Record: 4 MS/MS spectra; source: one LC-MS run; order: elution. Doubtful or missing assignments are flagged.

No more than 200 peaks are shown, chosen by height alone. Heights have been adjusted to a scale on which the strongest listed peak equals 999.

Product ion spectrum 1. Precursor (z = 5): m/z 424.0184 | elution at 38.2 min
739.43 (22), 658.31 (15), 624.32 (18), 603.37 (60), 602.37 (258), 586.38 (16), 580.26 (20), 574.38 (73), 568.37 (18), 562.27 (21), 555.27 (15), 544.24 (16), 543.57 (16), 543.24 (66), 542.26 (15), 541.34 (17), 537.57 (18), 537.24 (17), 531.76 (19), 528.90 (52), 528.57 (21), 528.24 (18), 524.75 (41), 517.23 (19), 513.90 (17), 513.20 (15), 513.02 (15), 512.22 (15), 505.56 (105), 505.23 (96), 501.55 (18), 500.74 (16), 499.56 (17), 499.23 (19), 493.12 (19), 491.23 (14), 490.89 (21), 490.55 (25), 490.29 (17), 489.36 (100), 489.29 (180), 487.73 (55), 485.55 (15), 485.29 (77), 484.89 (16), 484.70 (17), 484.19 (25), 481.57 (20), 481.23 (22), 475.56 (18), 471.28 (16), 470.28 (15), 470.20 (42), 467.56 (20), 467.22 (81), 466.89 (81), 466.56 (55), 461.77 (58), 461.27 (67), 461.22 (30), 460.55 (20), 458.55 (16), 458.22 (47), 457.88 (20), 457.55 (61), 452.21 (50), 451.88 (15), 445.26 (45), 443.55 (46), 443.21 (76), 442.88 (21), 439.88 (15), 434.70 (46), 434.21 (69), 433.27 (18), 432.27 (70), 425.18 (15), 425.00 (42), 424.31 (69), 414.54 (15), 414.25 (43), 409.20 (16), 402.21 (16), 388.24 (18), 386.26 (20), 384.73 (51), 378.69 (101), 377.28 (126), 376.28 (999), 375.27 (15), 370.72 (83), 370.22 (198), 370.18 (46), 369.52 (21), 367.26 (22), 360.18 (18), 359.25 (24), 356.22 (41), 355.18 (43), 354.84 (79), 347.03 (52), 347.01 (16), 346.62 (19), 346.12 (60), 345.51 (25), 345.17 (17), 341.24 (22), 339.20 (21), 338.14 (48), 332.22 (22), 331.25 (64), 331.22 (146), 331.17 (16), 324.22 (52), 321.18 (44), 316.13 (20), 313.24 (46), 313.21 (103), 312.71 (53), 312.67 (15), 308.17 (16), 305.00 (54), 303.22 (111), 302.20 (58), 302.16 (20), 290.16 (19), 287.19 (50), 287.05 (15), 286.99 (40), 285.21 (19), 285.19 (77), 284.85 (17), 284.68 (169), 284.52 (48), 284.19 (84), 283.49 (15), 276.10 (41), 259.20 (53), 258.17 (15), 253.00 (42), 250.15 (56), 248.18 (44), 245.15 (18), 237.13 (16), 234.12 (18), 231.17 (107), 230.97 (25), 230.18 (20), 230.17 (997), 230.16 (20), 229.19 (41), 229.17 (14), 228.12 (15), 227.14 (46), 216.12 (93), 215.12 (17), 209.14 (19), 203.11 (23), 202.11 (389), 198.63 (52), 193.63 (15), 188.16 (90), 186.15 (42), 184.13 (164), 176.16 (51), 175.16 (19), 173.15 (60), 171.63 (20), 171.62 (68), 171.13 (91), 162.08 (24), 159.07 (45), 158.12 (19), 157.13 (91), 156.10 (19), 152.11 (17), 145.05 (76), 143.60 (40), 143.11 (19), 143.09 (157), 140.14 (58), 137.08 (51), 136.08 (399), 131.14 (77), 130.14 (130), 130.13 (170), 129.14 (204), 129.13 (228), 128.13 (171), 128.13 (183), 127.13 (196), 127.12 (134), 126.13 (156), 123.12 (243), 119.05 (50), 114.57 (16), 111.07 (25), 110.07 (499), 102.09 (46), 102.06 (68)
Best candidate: (tmt)-TTGLHVTEYEDNLK(tmt) + a calcium ion in place of two protons (+37.947 Da) (site open) (prob. 0.90)
Annotated peaks: 376.28 [y1 +K(tmt)], 489.36 [y2 +L], 378.69 [y4^2+ +D(ca)N], 443.21 [y5^2+ +E], 524.75 [y6^2+ +Y], 562.27 [y12^3+], 331.22 [b1 +(tmt)-T], 432.27 [b2 +T], 489.29 [b3 +G], 602.37 [b4 +L], 739.43 [b5 +H], 370.22 [b5^2+], 470.28 [b7^2+ +VT], 359.25 [y1-NH3], 586.38 [y3-NH3], 370.18 [y4-NH3^2+], 434.21 [y5-H2O^2+], 434.70 [y5-NH3^2+], 580.26 [y7-H2O^2+], 414.25 [b2-H2O], 471.28 [b3-H2O], 461.27 [b7-H2O^2+], 303.22 [a1], 574.38 [a4], 308.17 [int(GLH)], 467.22 [int(HVTE)], 102.06 [immonium E], 110.07 [immonium H], 136.08 [immonium Y], 230.17 [cleaved tag], 126.13 [tag reporter], 127.12 [tag reporter], 127.13 [tag reporter], 128.13 [tag reporter], 128.13 [tag reporter], 129.13 [tag reporter], 129.14 [tag reporter], 130.13 [tag reporter], 130.14 [tag reporter], 131.14 [tag reporter], 111.07 [immonium H isotope], 137.08 [immonium Y isotope], 231.17 [cleaved tag isotope], 332.22 [b1 isotope], 370.72 [b5^2+ isotope], 377.28 [y1 isotope], 433.27 [b2 isotope], 461.77 [b7-H2O^2+ isotope], 490.29 [b3 isotope], 603.37 [b4 isotope]

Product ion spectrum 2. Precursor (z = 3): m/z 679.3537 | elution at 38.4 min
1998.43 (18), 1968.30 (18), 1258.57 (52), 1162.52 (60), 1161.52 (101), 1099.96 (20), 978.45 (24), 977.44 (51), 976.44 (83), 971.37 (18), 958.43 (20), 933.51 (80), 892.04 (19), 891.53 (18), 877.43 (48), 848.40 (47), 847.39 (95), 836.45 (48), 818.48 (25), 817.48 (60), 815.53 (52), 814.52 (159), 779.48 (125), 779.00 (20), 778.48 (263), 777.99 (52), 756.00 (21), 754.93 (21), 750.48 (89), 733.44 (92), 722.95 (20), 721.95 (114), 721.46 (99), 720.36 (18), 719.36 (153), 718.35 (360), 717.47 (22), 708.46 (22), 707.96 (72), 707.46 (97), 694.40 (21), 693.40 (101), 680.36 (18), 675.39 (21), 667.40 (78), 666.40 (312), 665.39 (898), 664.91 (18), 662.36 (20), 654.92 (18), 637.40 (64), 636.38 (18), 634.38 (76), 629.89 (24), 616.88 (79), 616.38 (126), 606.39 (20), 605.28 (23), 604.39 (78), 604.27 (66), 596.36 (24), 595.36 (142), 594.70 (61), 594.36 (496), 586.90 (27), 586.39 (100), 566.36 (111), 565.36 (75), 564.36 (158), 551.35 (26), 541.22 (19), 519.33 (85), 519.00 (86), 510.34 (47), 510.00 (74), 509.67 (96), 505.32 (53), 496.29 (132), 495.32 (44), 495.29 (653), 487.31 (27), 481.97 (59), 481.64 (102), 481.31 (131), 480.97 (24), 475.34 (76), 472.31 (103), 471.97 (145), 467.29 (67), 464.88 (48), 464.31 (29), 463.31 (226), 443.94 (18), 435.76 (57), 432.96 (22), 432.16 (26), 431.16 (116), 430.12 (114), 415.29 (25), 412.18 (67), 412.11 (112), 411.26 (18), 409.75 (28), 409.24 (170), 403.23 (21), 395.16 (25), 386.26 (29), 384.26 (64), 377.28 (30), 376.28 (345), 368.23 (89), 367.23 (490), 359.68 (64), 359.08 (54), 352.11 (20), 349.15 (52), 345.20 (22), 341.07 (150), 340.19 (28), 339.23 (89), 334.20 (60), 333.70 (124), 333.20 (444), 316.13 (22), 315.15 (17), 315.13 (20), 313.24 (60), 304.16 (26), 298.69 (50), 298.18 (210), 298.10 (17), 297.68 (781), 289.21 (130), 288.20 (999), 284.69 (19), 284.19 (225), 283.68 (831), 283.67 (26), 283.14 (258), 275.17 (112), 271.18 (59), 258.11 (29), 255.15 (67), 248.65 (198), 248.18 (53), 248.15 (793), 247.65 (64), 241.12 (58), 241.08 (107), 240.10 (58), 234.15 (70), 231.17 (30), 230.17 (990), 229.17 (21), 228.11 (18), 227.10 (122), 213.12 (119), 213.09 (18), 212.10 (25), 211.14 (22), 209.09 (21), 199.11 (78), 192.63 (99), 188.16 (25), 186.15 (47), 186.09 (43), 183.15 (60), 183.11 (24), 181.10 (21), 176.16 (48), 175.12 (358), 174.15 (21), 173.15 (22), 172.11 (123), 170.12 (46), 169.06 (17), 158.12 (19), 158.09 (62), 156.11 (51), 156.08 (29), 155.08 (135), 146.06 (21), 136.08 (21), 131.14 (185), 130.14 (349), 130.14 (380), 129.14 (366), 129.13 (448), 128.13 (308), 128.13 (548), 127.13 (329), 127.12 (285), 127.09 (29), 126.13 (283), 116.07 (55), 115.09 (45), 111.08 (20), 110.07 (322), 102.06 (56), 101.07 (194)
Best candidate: (tmt)-HQVALPGQEEPW(diox)DIR (prob. 0.90)
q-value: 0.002
Annotated peaks: 175.12 [y1 +R], 288.20 [y2 +I], 403.23 [y3 +D], 718.35 [y5 +PW(diox)], 359.68 [y5^2+], 847.39 [y6 +E], 976.44 [y7 +E], 1161.52 [y9 +GQ], 1258.57 [y10 +P], 367.23 [b1 +(tmt)-H], 495.29 [b2 +Q], 248.15 [b2^2+], 594.36 [b3 +V], 297.68 [b3^2+], 665.39 [b4 +A], 333.20 [b4^2+], 778.48 [b5 +L], 158.09 [y1-NH3], 271.18 [y2-NH3], 604.27 [y4-NH3], 958.43 [y7-H2O], 339.23 [a1], 467.29 [a2], 566.36 [a3], 637.40 [a4], 750.48 [a5], 127.09 [int(PG-CO)], 155.08 [int(PG)], 183.15 [int(LP-CO)], 186.09 [int(GQ)], 199.11 [int(EP-CO)], 209.09 [int(EP-H2O)], 211.14 [int(LP)], 227.10 [int(EP)], 240.10 [int(QE-H2O)], 258.11 [int(QE)], 283.14 [int(PGQ)], 315.13 [int(GQE)], 316.13 [int(PW(diox))], 412.18 [int(PGQE)], 431.16 [int(PW(diox)D)], 541.22 [int(PGQEE)], 101.07 [immonium Q], 102.06 [immonium E], 110.07 [immonium H], 230.17 [cleaved tag], 126.13 [tag reporter], 127.12 [tag reporter], 127.13 [tag reporter], 128.13 [tag reporter], 128.13 [tag reporter], 129.13 [tag reporter], 129.14 [tag reporter], 130.14 [tag reporter], 130.14 [tag reporter], 131.14 [tag reporter], 111.08 [immonium H isotope], 228.11 [int(EP) isotope], 231.17 [cleaved tag isotope], 248.65 [b2^2+ isotope], 289.21 [y2 isotope], 298.18 [b3^2+ isotope], 298.69 [b3^2+ 2nd isotope], 333.70 [b4^2+ isotope], 334.20 [b4^2+ 2nd isotope], 368.23 [b1 isotope], 432.16 [int(PW(diox)D) isotope], 496.29 [b2 isotope], 595.36 [b3 isotope], 596.36 [b3 2nd isotope], 605.28 [y4-NH3 isotope], 666.40 [b4 isotope], 667.40 [b4 2nd isotope], 719.36 [y5 isotope], 720.36 [y5 2nd isotope], 779.48 [b5 isotope], 848.40 [y6 isotope], 977.44 [y7 isotope], 978.45 [y7 2nd isotope], 1162.52 [y9 isotope]

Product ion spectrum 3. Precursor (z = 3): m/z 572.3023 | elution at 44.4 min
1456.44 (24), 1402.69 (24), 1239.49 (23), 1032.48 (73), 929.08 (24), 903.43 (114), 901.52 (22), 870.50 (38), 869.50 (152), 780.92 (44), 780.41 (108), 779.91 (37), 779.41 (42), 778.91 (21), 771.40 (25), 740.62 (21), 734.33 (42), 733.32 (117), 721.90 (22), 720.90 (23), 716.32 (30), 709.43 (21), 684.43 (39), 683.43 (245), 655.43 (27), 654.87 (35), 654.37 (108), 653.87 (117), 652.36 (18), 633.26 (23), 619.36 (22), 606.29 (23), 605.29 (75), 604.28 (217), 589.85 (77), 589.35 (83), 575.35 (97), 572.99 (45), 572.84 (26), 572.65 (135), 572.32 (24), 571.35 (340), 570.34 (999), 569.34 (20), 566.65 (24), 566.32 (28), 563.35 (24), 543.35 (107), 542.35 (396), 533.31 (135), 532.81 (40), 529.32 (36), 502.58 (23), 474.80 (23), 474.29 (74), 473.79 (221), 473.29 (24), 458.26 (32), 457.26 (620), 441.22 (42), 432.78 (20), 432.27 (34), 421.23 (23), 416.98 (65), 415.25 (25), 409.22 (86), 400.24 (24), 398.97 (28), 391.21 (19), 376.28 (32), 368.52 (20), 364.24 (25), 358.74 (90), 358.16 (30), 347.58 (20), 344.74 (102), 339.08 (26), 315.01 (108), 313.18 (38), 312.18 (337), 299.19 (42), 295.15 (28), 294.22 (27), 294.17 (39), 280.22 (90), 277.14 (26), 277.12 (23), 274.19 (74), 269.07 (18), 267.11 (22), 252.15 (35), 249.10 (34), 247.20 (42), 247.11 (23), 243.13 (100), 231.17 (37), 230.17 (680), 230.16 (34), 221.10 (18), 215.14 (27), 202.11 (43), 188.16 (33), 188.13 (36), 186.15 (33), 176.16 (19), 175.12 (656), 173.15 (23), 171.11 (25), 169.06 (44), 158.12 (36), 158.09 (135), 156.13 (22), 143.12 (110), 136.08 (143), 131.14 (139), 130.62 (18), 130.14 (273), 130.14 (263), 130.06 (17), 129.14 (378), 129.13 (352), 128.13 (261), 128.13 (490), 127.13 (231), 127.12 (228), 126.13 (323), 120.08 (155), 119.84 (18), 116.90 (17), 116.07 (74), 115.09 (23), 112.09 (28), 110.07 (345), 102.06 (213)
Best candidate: (tmt)-S(-h2o)TGLIEGLEYEHR (prob. 0.85)
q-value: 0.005
Annotated peaks: 175.12 [y1 +R], 312.18 [y2 +H], 441.22 [y3 +E], 604.28 [y4 +Y], 733.32 [y5 +E], 903.43 [y7 +GL], 1032.48 [y8 +E], 299.19 [b1 +(tmt)-S(-h2o)], 400.24 [b2 +T], 457.26 [b3 +G], 570.34 [b4 +L], 683.43 [b5 +I], 869.50 [b7 +EG], 158.09 [y1-NH3], 294.17 [y2-H2O], 295.15 [y2-NH3], 358.16 [y5-H2O^2+], 542.35 [a4], 655.43 [a5], 143.12 [int(GL-CO)], 171.11 [int(GL)], 215.14 [int(IE-CO)], 243.13 [int(IE)], 249.10 [int(EH-H2O)], 267.11 [int(EH)], 102.06 [immonium E], 110.07 [immonium H], 112.09 [immonium R-NH3], 136.08 [immonium Y], 230.17 [cleaved tag], 126.13 [tag reporter], 127.12 [tag reporter], 127.13 [tag reporter], 128.13 [tag reporter], 128.13 [tag reporter], 129.13 [tag reporter], 129.14 [tag reporter], 130.14 [tag reporter], 130.14 [tag reporter], 131.14 [tag reporter], 231.17 [cleaved tag isotope], 313.18 [y2 isotope], 458.26 [b3 isotope], 543.35 [a4 isotope], 571.35 [b4 isotope], 605.29 [y4 isotope], 606.29 [y4 2nd isotope], 684.43 [b5 isotope], 734.33 [y5 isotope], 870.50 [b7 isotope]

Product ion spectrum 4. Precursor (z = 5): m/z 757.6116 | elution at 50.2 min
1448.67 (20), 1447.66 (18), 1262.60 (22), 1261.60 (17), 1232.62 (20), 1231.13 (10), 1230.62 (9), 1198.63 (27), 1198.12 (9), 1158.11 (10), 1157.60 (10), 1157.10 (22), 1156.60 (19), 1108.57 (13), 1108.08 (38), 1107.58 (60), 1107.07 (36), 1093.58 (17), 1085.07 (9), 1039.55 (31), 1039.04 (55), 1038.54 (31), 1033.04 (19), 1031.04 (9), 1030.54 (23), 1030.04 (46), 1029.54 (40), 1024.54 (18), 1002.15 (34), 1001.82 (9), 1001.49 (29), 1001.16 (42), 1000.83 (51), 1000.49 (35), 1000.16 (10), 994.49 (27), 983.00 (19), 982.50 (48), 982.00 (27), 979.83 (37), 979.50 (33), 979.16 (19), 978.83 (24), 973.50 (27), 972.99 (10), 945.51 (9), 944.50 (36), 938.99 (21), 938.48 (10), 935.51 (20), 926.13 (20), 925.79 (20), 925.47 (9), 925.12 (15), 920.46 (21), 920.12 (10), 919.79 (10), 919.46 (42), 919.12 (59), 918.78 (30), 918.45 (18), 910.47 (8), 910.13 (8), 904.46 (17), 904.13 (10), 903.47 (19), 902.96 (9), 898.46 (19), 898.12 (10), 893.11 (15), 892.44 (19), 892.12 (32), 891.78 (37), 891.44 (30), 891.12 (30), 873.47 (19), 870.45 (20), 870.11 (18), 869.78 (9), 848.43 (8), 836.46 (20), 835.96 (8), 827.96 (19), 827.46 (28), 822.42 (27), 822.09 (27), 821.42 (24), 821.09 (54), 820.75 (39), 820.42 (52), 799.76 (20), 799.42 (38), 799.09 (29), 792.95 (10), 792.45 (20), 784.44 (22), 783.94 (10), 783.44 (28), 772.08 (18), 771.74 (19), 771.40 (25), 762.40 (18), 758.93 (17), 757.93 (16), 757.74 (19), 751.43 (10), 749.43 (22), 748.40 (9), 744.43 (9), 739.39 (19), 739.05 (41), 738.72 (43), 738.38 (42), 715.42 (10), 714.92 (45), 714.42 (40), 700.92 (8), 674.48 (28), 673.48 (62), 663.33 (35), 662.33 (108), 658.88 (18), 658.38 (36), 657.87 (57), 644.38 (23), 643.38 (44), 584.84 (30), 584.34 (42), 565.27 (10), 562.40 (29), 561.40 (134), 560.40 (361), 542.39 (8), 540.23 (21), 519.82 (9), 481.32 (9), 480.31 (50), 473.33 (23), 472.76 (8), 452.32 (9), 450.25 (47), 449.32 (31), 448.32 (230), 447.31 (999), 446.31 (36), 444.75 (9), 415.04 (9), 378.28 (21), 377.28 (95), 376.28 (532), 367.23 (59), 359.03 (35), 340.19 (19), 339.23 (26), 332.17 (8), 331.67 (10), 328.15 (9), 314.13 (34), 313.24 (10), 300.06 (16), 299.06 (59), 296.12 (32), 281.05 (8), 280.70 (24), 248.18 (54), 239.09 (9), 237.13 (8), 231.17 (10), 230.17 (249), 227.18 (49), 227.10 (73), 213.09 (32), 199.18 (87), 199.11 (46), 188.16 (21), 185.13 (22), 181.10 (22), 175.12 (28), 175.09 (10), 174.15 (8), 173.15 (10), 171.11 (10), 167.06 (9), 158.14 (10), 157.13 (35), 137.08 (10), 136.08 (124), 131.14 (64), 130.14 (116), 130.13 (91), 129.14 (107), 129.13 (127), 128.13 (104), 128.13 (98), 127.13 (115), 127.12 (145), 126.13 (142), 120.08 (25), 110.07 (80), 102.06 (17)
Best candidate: (tmt)-HLYTEAW(ox)DADK(tmt)ASIHVM(ox)PDTPEILLAK(tmt) (prob. 0.65)
Annotated peaks: 376.28 [y1 +K(tmt)], 447.31 [y2 +A], 560.40 [y3 +L], 280.70 [y3^2+], 673.48 [y4 +L], 367.23 [b1 +(tmt)-H], 480.31 [b2 +L], 643.38 [b3 +Y], 744.43 [b4 +T], 873.47 [b5 +E], 944.50 [b6 +A], 472.76 [b6^2+], 1261.60 [b8 +W(ox)D], 1447.66 [b10 +AD], 902.96 [b11^2+ +K(tmt)], 938.48 [b12^2+ +A], 982.00 [b13^2+ +S], 1038.54 [b14^2+ +I], 1107.07 [b15^2+ +H], 738.38 [b15^3+], 1156.60 [b16^2+ +V], 771.40 [b16^3+], 820.42 [b17^3+ +M(ox)], 891.12 [b19^3+ +PD], 1000.16 [b22^3+ +TPE], 542.39 [y3-H2O], 972.99 [b13-H2O^2+], 1029.54 [b14-H2O^2+], 339.23 [a1], 452.32 [a2], 157.13 [int(LA-CO)], 171.11 [int(TP-CO)], 181.10 [int(TP-H2O)], 185.13 [int(LA)], 199.11 [int(TP)], 199.18 [int(IL-CO)], 213.09 [int(PD)], 227.10 [int(PE)], 227.18 [int(IL)], 237.13 [int(HV)], 296.12 [int(PDT-H2O)], 314.13 [int(PDT)], 328.15 [int(TPE)], 340.19 [int(PEI)], 540.23 [int(PDTPE)], 102.06 [immonium E], 110.07 [immonium H], 136.08 [immonium Y], 230.17 [cleaved tag], 126.13 [tag reporter], 127.12 [tag reporter], 127.13 [tag reporter], 128.13 [tag reporter], 128.13 [tag reporter], 129.13 [tag reporter], 129.14 [tag reporter], 130.13 [tag reporter], 130.14 [tag reporter], 131.14 [tag reporter], 137.08 [immonium Y isotope], 158.14 [int(LA-CO) isotope], 231.17 [cleaved tag isotope], 377.28 [y1 isotope], 378.28 [y1 2nd isotope], 448.32 [y2 isotope], 449.32 [y2 2nd isotope], 481.32 [b2 isotope], 561.40 [y3 isotope], 562.40 [y3 2nd isotope], 644.38 [b3 isotope], 674.48 [y4 isotope], 738.72 [b15^3+ isotope], 739.05 [b15^3+ 2nd isotope], 739.39 [b15^3+ 3rd isotope], 771.74 [b16^3+ isotope], 772.08 [b16^3+ 2nd isotope], 820.75 [b17^3+ isotope], 821.09 [b17^3+ 2nd isotope], 821.42 [b17^3+ 3rd isotope], 891.44 [b19^3+ isotope], 891.78 [b19^3+ 2nd isotope], 892.12 [b19^3+ 3rd isotope], 938.99 [b12^2+ isotope], 945.51 [b6 isotope], 982.50 [b13^2+ isotope], 983.00 [b13^2+ 2nd isotope], 1030.04 [b14-H2O^2+ isotope], 1030.54 [b14-H2O^2+ 2nd isotope], 1031.04 [b14-H2O^2+ 3rd isotope], 1039.04 [b14^2+ isotope], 1039.55 [b14^2+ 2nd isotope], 1107.58 [b15^2+ isotope], 1108.08 [b15^2+ 2nd isotope], 1108.57 [b15^2+ 3rd isotope], 1157.10 [b16^2+ isotope], 1157.60 [b16^2+ 2nd isotope], 1158.11 [b16^2+ 3rd isotope], 1262.60 [b8 isotope], 1448.67 [b10 isotope]

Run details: Species of origin: Mus musculus. Recorded for this sample: strain: C57BL/6 background; material: tibialis anterior muscle; health: mixed: healthy and Duchenne muscular dystrophy models; multiplexed genotypes: wild type, mdx, mdx52 (3 mice each); fraction: IEF fraction 69. enzyme=trypsin. Instrument: Q Exactive; fragmentation: HCD.